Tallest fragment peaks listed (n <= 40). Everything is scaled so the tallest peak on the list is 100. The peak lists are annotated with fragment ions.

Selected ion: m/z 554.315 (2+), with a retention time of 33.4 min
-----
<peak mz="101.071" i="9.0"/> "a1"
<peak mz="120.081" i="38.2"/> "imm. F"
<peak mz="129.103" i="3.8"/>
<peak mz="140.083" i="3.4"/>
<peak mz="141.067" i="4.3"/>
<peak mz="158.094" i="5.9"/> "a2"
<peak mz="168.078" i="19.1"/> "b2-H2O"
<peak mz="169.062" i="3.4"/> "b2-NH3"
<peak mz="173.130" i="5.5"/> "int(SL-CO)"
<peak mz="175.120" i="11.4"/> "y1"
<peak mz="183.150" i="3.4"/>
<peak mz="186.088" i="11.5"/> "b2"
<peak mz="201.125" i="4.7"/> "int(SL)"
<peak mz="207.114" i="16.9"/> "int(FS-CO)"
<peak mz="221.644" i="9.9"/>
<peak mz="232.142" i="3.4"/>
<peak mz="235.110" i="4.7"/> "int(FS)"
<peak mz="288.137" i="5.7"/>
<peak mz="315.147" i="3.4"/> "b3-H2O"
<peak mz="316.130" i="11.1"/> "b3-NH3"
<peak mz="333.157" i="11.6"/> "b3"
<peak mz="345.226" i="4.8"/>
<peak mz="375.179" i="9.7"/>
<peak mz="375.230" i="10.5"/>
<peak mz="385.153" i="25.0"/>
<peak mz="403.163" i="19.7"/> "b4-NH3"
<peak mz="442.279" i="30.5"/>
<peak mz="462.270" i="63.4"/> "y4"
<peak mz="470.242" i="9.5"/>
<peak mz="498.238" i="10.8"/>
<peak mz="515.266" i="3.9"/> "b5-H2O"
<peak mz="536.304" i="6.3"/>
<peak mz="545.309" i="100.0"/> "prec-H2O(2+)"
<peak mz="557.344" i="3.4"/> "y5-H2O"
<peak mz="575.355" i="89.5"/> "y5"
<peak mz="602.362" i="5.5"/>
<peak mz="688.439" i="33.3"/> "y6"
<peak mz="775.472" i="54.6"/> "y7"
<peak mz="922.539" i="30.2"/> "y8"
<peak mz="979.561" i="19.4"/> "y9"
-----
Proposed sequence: QGFSLLSSLR
Confidence in the match: very high
Molecular formula: C49H82N14O15; Calculated mass: 1106.6084 Da; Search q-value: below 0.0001; From protein: Histidine--tRNA ligase (hisS, A0A8S0WYW9); Location: 341-350; Species: Acididesulfobacillus acetoxydans; Stretches of unproven order: S7-L9

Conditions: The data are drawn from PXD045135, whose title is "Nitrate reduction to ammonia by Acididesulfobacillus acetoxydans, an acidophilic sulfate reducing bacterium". The sample is from Acididesulfobacillus acetoxydans. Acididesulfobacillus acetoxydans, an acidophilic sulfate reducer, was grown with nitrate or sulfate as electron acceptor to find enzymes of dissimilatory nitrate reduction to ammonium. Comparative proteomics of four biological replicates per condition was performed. Sample details: strain: DSM 29876; material: cells; medium: anoxic basal medium with glycerol and yeast extract; time: mid-exponential phase; treatment: sulfate as electron acceptor (20 mM sulfate). The sample was digested using trypsin. Note that the data were acquired on Orbitrap Exploris 480 with HCD fragmentation.